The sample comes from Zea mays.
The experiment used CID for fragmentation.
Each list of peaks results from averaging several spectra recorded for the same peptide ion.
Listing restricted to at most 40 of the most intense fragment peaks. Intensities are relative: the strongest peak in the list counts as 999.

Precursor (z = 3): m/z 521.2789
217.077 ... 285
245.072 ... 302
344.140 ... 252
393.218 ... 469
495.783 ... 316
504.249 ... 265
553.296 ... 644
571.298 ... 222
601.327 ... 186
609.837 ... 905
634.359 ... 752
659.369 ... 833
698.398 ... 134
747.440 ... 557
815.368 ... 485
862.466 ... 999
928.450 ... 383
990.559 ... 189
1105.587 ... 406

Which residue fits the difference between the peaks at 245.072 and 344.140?
Delta = 99.068; match: valine (V) (residue mass 99.068).

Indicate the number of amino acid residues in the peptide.
Residue count: 13.

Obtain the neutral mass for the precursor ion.
First m/z − 1.00728, then × 3: 1560.815 Da.

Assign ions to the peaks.
y3 = 393.22, y5 = 634.36, y6 = 747.44, y7 = 862.47, y8 = 990.56, y8^2 = 495.78, y9 = 1105.59, y9^2 = 553.30, y10^2 = 609.84, y11^2 = 659.37, b2 = 245.07, b3 = 344.14, b7 = 815.37, b8 = 928.45, y4-NH3 = 504.25, y10-NH3^2 = 601.33, a2 = 217.08

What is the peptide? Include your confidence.
DEVIDKDLLQAFR
Match probability: 99%

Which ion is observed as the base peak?
The identity of the m/z 862.466 peak is y7: the last 7 residues (DLLQAFR), charge 1+.

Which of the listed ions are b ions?
b2, b3, b7 and b8.